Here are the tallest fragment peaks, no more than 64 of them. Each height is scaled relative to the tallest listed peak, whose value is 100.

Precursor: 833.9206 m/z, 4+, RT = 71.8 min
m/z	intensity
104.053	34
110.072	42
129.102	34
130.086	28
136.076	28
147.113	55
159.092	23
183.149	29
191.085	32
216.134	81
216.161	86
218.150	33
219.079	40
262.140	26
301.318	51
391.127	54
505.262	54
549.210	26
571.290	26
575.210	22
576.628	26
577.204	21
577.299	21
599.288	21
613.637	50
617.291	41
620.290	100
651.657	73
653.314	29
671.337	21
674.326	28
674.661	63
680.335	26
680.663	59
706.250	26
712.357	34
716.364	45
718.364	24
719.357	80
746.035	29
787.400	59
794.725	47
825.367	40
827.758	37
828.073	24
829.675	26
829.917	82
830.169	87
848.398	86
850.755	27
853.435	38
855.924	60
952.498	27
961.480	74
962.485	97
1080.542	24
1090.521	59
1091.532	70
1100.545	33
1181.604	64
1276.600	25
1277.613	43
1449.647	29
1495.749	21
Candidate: RATTEDRNTALETLHQNSITQVSIYEVDK (0.90)
Calculated monoisotopic mass: 3331.6644 Da
Precursor mass error: -3.3 ppm
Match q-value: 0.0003
Protein match: Actin-related protein 2/3 complex subunit 1A (Arpc1a, Q9R0Q6)
Neutral mass: 3331.653 Da
Residues whose order the peaks leave open: R1-S18, T20-Q21, S23-I24, Y25-V27
Peak identities:
104.053	34	unassigned
110.072	42	imm. H
129.102	34	y1-H2O
130.086	28	y1-NH3
136.076	28	imm. Y
147.113	55	y1
159.092	23	unassigned
183.149	29	unassigned
191.085	32	unassigned
216.134	81	unassigned
216.161	86	unassigned
218.150	33	unassigned
219.079	40	unassigned
262.140	26	y2
301.318	51	unassigned
391.127	54	unassigned
505.262	54	unassigned
549.210	26	unassigned
571.290	26	unassigned
575.210	22	unassigned
576.628	26	unassigned
577.204	21	unassigned
577.299	21	unassigned
599.288	21	unassigned
613.637	50	unassigned
617.291	41	unassigned
620.290	100	unassigned
651.657	73	unassigned
653.314	29	y5
671.337	21	unassigned
674.326	28	unassigned
674.661	63	unassigned
680.335	26	b18+++
680.663	59	b18+++ isotope
706.250	26	unassigned
712.357	34	unassigned
716.364	45	unassigned
718.364	24	unassigned
719.357	80	unassigned
746.035	29	unassigned
787.400	59	unassigned
794.725	47	unassigned
825.367	40	unassigned
827.758	37	unassigned
828.073	24	unassigned
829.675	26	unassigned
829.917	82	unassigned
830.169	87	unassigned
848.398	86	unassigned
850.755	27	unassigned
853.435	38	y7
855.924	60	unassigned
952.498	27	y8
961.480	74	unassigned
962.485	97	unassigned
1080.542	24	unassigned
1090.521	59	unassigned
1091.532	70	unassigned
1100.545	33	unassigned
1181.604	64	y10
1276.600	25	unassigned
1277.613	43	unassigned
1449.647	29	unassigned
1495.749	21	unassigned

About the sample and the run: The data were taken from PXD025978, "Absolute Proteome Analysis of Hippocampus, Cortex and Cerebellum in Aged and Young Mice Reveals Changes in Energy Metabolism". Species of origin: Mus musculus. Recorded for this sample: strain: C57BL/10J; extract: SDS lysate, MED FASP LysC and trypsin digest. Protease used: trypsin. Tandem mass spectra were obtained on Q Exactive HF by means of HCD fragmentation.